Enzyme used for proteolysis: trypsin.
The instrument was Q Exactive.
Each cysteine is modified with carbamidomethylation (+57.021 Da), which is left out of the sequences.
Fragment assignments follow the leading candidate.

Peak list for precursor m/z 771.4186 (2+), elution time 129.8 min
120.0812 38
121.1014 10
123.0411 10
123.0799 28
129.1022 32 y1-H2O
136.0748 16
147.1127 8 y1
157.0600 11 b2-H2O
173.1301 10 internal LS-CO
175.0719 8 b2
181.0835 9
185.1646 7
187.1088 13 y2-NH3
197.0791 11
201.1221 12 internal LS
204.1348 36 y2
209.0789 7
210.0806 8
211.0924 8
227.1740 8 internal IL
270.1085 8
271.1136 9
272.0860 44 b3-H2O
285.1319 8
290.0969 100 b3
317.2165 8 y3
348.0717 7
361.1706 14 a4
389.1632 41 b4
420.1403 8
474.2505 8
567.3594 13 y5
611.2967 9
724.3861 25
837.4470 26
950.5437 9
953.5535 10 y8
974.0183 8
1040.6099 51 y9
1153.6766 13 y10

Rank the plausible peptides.
SSDVLSCILHLLGK, probability 0.99

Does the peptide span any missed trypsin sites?
It has none.

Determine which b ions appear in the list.
b2, b3 and b4.

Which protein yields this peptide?
Cullin-7 (Cul7, D3ZEF4), residues 1612 to 1625.